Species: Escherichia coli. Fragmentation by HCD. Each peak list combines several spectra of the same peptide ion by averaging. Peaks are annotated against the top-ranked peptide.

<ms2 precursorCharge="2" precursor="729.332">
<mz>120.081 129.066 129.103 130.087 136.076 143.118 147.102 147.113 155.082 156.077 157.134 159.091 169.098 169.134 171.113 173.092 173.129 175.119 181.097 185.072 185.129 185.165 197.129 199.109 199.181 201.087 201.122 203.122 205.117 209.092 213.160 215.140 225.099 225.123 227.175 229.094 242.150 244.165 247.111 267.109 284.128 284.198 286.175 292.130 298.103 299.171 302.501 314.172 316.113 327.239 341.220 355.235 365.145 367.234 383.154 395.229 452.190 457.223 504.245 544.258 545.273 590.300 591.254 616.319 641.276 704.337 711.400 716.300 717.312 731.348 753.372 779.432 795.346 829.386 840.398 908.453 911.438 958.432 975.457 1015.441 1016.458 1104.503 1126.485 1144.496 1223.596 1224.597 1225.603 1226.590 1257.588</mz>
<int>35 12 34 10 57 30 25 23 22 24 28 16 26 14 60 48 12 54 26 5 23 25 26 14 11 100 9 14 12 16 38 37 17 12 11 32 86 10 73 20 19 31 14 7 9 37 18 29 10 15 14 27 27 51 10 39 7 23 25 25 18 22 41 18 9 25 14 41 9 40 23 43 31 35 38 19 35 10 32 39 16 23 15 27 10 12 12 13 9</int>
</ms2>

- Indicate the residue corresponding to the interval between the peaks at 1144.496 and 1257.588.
  The match is leucine or isoleucine (L/I): gap 113.092, residue mass 113.084.

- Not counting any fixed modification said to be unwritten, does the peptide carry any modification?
  Negative.

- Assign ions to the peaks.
  - 171.11: y2-H2O
- 173.09: a2
- 201.09: b2
- 286.18: a3
- 314.17: b3
- 457.22: y4
- 544.26: y5
- 641.28: y6-H2O
- 716.30: y7
- 717.31: y7 13C
- 829.39: y8
- 958.43: y9
- 1015.44: y10
- 1016.46: y10 13C
- 1126.49: y11-H2O
- 1144.50: y11
- 1257.59: y12

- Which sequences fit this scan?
  AEIEGEIGDSHMGL, 99%

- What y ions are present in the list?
  y4, y5, y7, y8, y9, y10, y11 and y12.

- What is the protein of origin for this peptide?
  Protein RecA (recA, P0A7G6), residues 154 to 167.

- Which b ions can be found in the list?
  b2 and b3.

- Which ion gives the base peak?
  The ion at m/z 201.087 is b2, corresponding to the first 2 residues (AE), charge 1+.